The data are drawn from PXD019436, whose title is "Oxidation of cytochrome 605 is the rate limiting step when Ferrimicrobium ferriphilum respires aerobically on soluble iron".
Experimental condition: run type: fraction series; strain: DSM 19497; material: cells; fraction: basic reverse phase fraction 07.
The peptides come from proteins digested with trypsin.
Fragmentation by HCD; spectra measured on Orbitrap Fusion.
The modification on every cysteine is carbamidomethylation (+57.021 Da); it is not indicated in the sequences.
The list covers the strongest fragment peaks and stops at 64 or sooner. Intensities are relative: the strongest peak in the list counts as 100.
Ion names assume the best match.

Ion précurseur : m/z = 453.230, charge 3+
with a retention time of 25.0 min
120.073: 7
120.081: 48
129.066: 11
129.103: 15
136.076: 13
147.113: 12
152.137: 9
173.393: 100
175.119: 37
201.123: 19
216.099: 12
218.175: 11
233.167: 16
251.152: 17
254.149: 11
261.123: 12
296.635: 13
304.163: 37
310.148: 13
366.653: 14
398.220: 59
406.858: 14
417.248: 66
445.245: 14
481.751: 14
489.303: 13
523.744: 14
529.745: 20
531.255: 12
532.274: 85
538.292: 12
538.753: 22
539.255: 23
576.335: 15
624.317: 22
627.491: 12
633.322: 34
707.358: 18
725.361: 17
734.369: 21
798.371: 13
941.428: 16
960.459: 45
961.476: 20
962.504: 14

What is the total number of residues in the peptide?
Peptide length = 11 residues.

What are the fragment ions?
y_1 +R (175.119); y_2 +E (304.163); y_3 +L (417.248); y_4 +D (532.274); y_5 +T (633.322); y_6 +T (734.369); y_8 +PE (960.459); b_3 +FLH (398.220); b_5 +PE (624.317); b_6 +T (725.361); b_8 +TD (941.428); b_6-H2O (707.358); a_2 (233.167); LH internal (251.152); imm(F) (120.081)

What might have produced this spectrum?
FLHPETTDLER
Match probability: 99%

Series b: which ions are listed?
b3, b5, b6 and b8.